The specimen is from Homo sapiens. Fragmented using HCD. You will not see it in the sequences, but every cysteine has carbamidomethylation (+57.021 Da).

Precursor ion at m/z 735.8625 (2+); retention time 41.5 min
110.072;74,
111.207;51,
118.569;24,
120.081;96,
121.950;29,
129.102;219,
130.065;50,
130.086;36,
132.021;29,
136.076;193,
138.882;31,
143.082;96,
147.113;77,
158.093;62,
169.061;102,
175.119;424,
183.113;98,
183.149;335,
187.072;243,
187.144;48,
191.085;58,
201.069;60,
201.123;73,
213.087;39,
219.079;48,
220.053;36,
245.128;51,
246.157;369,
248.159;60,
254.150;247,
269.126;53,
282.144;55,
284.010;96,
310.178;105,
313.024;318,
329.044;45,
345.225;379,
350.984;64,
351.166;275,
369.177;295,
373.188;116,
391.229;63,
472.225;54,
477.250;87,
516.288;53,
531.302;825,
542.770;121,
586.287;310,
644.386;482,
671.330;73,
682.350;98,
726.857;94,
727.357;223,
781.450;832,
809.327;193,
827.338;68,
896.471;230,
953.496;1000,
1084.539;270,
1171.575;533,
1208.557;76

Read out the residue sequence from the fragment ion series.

With a charge of 2+, the precursor at m/z 735.8625 amounts to 1469.710 Da as a neutral molecule.

Starting from water plus a proton (19.018), the y series reads from the C-terminus:
y1 175.119: +156.101 = R
y2 246.157: +71.038 = A
y3 345.225: +99.068 = V
y4 531.302: +186.077 = W
y5 644.386: +113.084 = L/I
y6 781.450: +137.064 = H
y7 896.471: +115.021 = D
y8 953.496: +57.025 = G
y9 1084.539: +131.043 = M
y10 1171.575: +87.036 = S
Spacing between the final y ion and MH+: 299.14 = a stretch of undetermined residues

b ladder, starting at 1.007 for a proton, read from the N-terminus:
b? 187.072: +186.065 = a gap that fits W, or A + D, or E + G (order open)
b? 827.338: +640.266 = a stretch of undetermined residues

From b 187.072, y 1171.575 and the neutral mass: 113.08 = L/I

So far the sequence reads [gap 186.065]LSMGDHLWVAR, with masses in place of the unread parts. Each L may be isoleucine.

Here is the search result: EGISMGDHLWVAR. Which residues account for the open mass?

The gap of 186.065 is EG, calculated 186.064.
Its calculated mass is 1469.709 Da, and the precursor gives 1469.710.

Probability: 0.99
Marked peaks:
175.119,y1 +R
246.157,y2 +A
345.225,y3 +V
531.302,y4 +W
644.386,y5 +L
781.450,y6 +H
391.229,y6++
896.471,y7 +D
953.496,y8 +G
477.250,y8++
1084.539,y9 +M
542.770,y9++
1171.575,y10 +S
586.287,y10++
671.330,y12++ +GI
187.072,b2 +EG
827.338,b8
158.093,y1-NH3
169.061,b2-H2O
282.144,b3-H2O
369.177,b4-H2O
809.327,b8-H2O
726.857,parent-H2O++
727.357,parent-NH3++
183.113,internal IS-H2O
191.085,internal SM-CO
201.069,internal SM-H2O
201.123,internal IS
219.079,internal SM
110.072,imm. H